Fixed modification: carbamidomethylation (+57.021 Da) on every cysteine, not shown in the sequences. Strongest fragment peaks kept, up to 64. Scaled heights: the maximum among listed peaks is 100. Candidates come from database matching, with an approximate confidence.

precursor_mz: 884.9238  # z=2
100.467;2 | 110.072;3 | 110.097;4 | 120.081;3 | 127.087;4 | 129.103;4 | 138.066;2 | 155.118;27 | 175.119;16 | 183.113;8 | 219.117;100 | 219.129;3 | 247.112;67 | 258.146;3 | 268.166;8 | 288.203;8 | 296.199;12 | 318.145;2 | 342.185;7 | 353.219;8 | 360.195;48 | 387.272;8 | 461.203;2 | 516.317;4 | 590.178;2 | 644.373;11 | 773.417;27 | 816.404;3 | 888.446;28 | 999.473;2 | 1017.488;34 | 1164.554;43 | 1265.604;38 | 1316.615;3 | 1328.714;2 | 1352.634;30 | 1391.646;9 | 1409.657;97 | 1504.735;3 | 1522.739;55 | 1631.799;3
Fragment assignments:
175.12	y1
288.20	y2
387.27	y3
516.32	y4
644.37	y5
773.42	y6
888.45	y7
1017.49	y8
1164.55	y9
1265.60	y10
1352.63	y11
1409.66	y12
1522.74	y13
247.11	b2
360.20	b3
999.47	y8-H2O
1391.65	y12-H2O
1504.74	y13-H2O
183.11	b2-CH4SO
296.20	b3-CH4SO
342.19	b3-H2O
353.22	b4-CH4SO
219.12	a2
258.15	int LGS
120.08	Imm-F
Possible identities:
1. M[Oxidation]VLGSTFEDEQEVIR: 99%
Calculated monoisotopic mass: 1767.8349 Da | Protein's organism: Mus musculus | Observed mass: 1767.833 Da

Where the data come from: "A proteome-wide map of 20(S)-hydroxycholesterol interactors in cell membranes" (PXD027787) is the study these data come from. In terms of species, the sample is from Mus musculus. Conditions of this sample: strain: NIH3T3; material: cell lysate; extract: biotinylated 20(S)-hydroxycholesterol probe pulldown. Proteolysis: trypsin. Fragment ions were generated by HCD.